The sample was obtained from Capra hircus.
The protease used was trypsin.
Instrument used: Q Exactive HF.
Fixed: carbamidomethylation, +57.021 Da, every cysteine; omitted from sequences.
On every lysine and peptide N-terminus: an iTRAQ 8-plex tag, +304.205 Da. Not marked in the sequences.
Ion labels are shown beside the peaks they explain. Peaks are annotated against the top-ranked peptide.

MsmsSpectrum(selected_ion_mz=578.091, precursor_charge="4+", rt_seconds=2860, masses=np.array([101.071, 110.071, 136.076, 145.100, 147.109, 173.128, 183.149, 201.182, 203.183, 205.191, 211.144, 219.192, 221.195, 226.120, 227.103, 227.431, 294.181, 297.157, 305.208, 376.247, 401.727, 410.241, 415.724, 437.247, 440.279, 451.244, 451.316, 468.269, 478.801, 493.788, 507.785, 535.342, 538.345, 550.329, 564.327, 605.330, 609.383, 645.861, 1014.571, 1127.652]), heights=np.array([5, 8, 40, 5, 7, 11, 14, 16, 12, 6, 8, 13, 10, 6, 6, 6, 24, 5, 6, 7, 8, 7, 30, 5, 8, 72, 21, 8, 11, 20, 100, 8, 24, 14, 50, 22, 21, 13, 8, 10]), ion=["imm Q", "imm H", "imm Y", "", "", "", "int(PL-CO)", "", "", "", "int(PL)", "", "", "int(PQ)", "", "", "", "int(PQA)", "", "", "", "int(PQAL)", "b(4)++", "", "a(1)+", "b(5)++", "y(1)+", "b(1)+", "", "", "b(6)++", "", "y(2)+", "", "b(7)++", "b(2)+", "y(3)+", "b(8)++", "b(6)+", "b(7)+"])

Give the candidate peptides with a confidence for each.
YHPQALIYPLTVASK
Certainty: near certain, 99%
Next best: nothing close

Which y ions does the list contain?
y1, y2 and y3.

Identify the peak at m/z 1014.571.
m/z 1014.571 = b(6)+; the first 6 residues (YHPQAL), charge 1+.

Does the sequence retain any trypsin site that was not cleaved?
The peptide contains none.

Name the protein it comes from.
Serine/threonine-protein kinase mTOR (MTOR, A0A452FCH1), residues 1968 to 1982; number of other genes with the same peptide: 1.